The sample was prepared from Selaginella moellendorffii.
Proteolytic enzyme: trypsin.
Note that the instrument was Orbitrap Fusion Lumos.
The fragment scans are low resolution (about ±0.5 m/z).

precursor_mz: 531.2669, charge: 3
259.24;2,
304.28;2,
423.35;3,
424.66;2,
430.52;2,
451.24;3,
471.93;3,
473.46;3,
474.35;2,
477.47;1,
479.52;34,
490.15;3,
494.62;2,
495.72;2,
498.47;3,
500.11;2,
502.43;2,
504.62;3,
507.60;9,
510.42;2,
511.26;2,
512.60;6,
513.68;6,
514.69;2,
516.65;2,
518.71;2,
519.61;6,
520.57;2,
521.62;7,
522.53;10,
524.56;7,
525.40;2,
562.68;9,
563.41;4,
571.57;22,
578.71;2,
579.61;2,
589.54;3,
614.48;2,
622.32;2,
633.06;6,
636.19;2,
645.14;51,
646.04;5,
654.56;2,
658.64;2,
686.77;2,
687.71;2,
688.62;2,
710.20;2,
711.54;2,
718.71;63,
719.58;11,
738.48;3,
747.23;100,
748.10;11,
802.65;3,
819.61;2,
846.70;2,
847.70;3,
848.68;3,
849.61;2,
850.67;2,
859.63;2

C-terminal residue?
Lysine, i.e. K.

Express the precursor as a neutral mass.
A neutral mass of 1590.779 Da follows from (m/z − 1.00728) × 3.

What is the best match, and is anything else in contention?
VGFFQANLTHDNTK (99%)

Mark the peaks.
b3 304.28, b4 451.24, y8^2 471.93, y12^3 479.52, y9^2 507.60, y10-H2O^2 or y10-NH3^2 562.68, y10^2 571.57, y5 614.48, y11^2 645.14, y12^2 718.71, y13^2 747.23

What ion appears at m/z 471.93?
You are looking at y8^2 at m/z 471.93, which corresponds to the last 8 residues (NLTHDNTK), charge 2+.

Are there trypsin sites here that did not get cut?
No, none.

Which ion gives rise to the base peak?
mz=747.23; ion=y13^2; description=the last 13 residues (GFFQANLTHDNTK), charge 2+

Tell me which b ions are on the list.
b3 and b4.